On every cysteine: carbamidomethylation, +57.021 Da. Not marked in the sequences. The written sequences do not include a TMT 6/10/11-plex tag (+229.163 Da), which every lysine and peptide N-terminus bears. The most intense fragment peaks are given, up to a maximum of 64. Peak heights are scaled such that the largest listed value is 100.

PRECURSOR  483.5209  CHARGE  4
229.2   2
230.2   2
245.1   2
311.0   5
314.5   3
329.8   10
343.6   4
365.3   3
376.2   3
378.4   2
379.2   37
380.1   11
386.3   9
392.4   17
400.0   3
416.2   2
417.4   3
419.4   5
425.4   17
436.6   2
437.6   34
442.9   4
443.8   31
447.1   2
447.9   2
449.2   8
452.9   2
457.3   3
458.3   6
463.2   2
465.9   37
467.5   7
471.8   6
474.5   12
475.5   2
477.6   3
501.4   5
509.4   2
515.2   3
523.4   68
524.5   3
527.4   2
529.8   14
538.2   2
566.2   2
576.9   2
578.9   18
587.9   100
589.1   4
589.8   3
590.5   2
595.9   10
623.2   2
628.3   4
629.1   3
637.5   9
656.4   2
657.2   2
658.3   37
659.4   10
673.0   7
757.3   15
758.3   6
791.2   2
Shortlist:
#1 EVEAVEDGPRPFK [very high, 99%]
Elemental formula: C81[13C]8H141N19[15N]2O26
Monoisotopic mass: 1930.0566 Da
Error: -1.1 ppm
Matched intensity: 73%
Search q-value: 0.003
Specificity: one end was not made by the enzyme
Order not shown by the fragments: E1-V2, P9-R10, P11-F12
Identified fragments:
229.2   2 = ?
230.2   2 = ?
245.1   2 = ?
311.0   5 = ?
314.5   3 = ?
329.8   10 = b(4)^2+
343.6   4 = ?
365.3   3 = ?
376.2   3 = y(1)
378.4   2 = ?
379.2   37 = b(5)^2+
380.1   11 = ?
386.3   9 = ?
392.4   17 = y(8)^3+
400.0   3 = ?
416.2   2 = ?
417.4   3 = ?
419.4   5 = ?
425.4   17 = y(9)^3+
436.6   2 = ?
437.6   34 = y(5)^2+
442.9   4 = ?
443.8   31 = b(6)^2+
447.1   2 = ?
447.9   2 = ?
449.2   8 = y(10)^3+
452.9   2 = ?
457.3   3 = ?
458.3   6 = b(2)
463.2   2 = ?
465.9   37 = y(6)^2+
467.5   7 = ?
471.8   6 = ?
474.5   12 = ?
475.5   2 = ?
477.6   3 = ?
501.4   5 = ?
509.4   2 = ?
515.2   3 = ?
523.4   68 = y(2) or y(7)^2+
524.5   3 = ?
527.4   2 = ?
529.8   14 = b(8)^2+
538.2   2 = ?
566.2   2 = ?
576.9   2 = ?
578.9   18 = ?
587.9   100 = y(8)^2+
589.1   4 = ?
589.8   3 = ?
590.5   2 = ?
595.9   10 = ?
623.2   2 = ?
628.3   4 = ?
629.1   3 = ?
637.5   9 = y(9)^2+
656.4   2 = b(10)^2+
657.2   2 = ?
658.3   37 = b(4)
659.4   10 = b(4) M+1
673.0   7 = y(10)^2+
757.3   15 = b(5)
758.3   6 = b(5) M+1
791.2   2 = ?

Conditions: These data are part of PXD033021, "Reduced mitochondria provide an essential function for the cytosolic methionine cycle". Source species: Paratrimastix pyriformis. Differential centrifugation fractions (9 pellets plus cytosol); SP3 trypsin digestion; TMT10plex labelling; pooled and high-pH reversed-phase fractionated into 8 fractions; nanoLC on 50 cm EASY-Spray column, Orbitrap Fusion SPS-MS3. Recorded for this sample: material: cells; tmt channels: differential centrifugation subcellular fractions (LOPIT). Digestion was done with trypsin. MS2 spectra: CID, acquired on Orbitrap Fusion. Expect fragment mass errors of up to 0.5 m/z.